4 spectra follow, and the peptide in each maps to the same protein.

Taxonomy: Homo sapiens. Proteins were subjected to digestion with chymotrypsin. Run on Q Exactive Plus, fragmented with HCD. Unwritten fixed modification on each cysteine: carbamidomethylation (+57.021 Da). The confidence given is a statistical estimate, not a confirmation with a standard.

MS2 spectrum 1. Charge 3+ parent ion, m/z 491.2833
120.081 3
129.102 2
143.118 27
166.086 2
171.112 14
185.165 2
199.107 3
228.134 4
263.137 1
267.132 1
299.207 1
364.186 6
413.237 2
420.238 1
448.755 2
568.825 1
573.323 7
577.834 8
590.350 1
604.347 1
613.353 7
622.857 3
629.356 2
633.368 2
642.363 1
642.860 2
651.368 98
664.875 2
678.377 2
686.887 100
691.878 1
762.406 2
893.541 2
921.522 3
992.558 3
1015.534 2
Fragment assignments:
166.086 y1
267.132 y2
364.186 y3
633.368 y5
762.406 y6
573.323 y9^2
622.857 y10^2
651.368 y11^2
686.887 y12^2
171.112 b2
228.134 b3
420.238 b8^2
1015.534 y8-NH3
642.363 y11-H2O^2
642.860 y11-NH3^2
678.377 y12-NH3^2
143.118 a2
199.107 internal-PT
120.081 immonium F
Match: VAGVINRERIPTF
Probability: 99%

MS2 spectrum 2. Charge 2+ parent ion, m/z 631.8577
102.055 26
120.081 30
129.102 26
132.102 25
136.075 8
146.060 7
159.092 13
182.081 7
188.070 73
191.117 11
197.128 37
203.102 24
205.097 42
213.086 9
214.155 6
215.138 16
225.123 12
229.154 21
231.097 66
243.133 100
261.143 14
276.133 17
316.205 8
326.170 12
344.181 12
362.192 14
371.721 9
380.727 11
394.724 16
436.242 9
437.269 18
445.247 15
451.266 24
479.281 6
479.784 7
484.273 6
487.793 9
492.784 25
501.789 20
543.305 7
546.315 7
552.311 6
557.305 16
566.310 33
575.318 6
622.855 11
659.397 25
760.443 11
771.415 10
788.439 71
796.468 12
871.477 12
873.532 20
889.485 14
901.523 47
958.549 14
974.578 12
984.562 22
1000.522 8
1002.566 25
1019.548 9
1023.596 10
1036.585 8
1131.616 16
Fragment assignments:
132.102 y1
261.143 y2
362.192 y3
546.315 b4
659.397 b5
788.439 b6
394.724 b6^2
901.523 b7
451.266 b7^2
1002.566 b8
501.789 b8^2
1131.616 b9
566.310 b9^2
243.133 y2-H2O
344.181 y3-H2O
771.415 b6-NH3
984.562 b8-H2O
492.784 b8-H2O^2
557.305 b9-H2O^2
760.443 a6
873.532 a7
974.578 a8
622.855 parent-H2O^2
197.128 internal-LT-H2O
203.102 internal-TE-CO
213.086 internal-TE-H2O
215.138 internal-LT
231.097 internal-TE
102.055 immonium E
120.081 immonium F
Match: KRNFLELTEL
Probability: 99%

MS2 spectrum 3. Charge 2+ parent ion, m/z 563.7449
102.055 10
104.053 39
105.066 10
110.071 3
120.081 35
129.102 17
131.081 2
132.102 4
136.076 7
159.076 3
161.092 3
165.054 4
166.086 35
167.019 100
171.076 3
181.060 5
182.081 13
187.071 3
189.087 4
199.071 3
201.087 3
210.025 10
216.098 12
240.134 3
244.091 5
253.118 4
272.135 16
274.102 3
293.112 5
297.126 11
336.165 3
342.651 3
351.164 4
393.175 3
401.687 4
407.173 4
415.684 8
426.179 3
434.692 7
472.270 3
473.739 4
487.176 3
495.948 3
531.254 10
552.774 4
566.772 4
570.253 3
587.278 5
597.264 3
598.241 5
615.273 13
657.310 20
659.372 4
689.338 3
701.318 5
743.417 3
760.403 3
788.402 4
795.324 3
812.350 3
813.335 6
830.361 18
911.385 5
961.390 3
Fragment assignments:
166.086 y1
297.126 y2
911.385 y7
216.098 b2
587.278 b5
701.318 b6
351.164 b6^2
830.361 b7
415.684 b7^2
199.071 b2-NH3
570.253 b5-NH3
342.651 b6-NH3^2
812.350 b7-H2O
813.335 b7-NH3
407.173 b7-NH3^2
487.176 internal-NENE
102.055 immonium E
104.053 immonium M
120.081 immonium F
Match: SQKNENEMF
Probability: 99%

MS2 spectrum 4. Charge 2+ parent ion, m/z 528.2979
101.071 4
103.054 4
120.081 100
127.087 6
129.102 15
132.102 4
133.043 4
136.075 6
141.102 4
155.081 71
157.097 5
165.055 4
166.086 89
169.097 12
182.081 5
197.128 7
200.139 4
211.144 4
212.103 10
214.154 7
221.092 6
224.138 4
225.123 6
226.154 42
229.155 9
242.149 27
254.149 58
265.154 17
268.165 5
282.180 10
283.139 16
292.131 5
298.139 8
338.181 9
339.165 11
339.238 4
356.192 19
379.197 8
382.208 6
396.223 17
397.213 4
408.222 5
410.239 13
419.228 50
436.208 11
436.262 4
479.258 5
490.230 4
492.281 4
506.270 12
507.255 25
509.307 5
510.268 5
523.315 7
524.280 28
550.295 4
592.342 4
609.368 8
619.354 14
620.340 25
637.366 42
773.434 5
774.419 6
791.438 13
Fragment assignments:
166.086 y1
265.154 y2
419.228 y4
242.149 b2
356.192 b3
524.280 b5
637.366 b6
791.438 b8
224.138 b2-H2O
225.123 b2-NH3
338.181 b3-H2O
339.165 b3-NH3
506.270 b5-H2O
507.255 b5-NH3
619.354 b6-H2O
620.340 b6-NH3
773.434 b8-H2O
774.419 b8-NH3
101.071 a1
214.154 a2
609.368 a6
127.087 internal-PG-CO
129.102 internal-GV-CO
141.102 internal-PA-CO
155.081 internal-PG
157.097 internal-GV
169.097 internal-PA
211.144 internal-LP
212.103 internal-NP
254.149 internal-PGV
268.165 internal-LPG
282.180 internal-PAL
283.139 internal-NPA
396.223 internal-LNPA
120.081 immonium F
Match: QLNPALPGVF
Probability: 99%

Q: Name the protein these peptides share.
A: V-type proton ATPase 116 kDa subunit a 1 (ATP6V0A1, Q93050).

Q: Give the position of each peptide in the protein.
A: KRNFLELTEL (119-128), VAGVINRERIPTF (171-183), SQKNENEMF (432-440), QLNPALPGVF (501-510).

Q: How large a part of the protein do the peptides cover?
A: Coverage 5% (42/837 residues).